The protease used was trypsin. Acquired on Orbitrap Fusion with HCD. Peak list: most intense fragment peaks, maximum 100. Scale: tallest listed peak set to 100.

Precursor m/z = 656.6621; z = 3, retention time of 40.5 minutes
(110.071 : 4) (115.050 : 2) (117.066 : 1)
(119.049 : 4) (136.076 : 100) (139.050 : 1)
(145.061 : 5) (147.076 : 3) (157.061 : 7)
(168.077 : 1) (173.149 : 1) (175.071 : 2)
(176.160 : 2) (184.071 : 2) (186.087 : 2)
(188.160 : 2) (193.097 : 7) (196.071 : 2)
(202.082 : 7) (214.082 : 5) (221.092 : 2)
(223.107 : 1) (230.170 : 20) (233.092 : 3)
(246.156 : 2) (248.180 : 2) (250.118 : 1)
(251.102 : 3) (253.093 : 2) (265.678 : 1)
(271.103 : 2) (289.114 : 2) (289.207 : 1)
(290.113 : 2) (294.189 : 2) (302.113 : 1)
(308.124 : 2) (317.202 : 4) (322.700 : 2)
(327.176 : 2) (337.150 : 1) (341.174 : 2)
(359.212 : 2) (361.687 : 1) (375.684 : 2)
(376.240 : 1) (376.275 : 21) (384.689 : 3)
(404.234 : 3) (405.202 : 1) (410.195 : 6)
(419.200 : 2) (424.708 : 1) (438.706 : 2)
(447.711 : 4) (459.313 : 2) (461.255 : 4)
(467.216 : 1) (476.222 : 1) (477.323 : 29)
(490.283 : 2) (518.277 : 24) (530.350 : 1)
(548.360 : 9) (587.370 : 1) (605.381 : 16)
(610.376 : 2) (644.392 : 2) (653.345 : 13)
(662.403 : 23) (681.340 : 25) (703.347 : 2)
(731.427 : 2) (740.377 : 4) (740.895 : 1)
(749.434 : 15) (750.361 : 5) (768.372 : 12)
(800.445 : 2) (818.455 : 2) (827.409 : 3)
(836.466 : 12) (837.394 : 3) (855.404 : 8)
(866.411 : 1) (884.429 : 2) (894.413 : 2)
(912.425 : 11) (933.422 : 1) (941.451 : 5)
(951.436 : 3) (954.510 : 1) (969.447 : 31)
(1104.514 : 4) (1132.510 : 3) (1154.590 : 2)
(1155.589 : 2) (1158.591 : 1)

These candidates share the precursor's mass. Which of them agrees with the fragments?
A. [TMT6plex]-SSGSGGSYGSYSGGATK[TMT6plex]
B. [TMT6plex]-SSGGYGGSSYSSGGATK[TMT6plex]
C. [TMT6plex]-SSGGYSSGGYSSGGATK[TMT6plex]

Answer: C

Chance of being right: 99%
Fragment matches: 115.050 internal GG, 117.066 internal SG-CO, 136.076 immonium Y, 145.061 internal SG, 147.076 internal SS-CO, 157.061 internal SS-H2O, 175.071 internal SS, 184.071 internal SGG-H2O, 186.087 internal GGA, 193.097 internal GY-CO, 202.082 internal SGG, 221.092 internal GY, 223.107 internal YS-CO, 230.170 cleaved tag, 233.092 internal YS-H2O, 251.102 internal YS, 265.678 y3-H2O(2+), 289.114 internal SSGG, 289.207 a1, 290.113 internal GYS-H2O, 294.189 y4-H2O(2+), 308.124 internal GYS, 317.202 b1, 322.700 y5-H2O(2+), 376.240 a2, 376.275 y1, 404.234 b2, 459.313 y2-H2O, 461.255 b3, 477.323 y2, 490.283 a4, 518.277 b4, 530.350 y3-H2O, 548.360 y3, 587.370 y4-H2O, 605.381 y4, 644.392 y5-H2O, 653.345 a5, 662.403 y5, 681.340 b5, 731.427 y6-H2O, 740.377 a6, 749.434 y6, 750.361 b6-H2O, 768.372 b6, 818.455 y7-H2O, 827.409 a7, 836.466 y7, 837.394 b7-H2O, 855.404 b7, 884.429 a8, 894.413 b8-H2O, 912.425 b8, 941.451 a9, 951.436 b9-H2O, 969.447 b9, 1104.514 a10, 1132.510 b10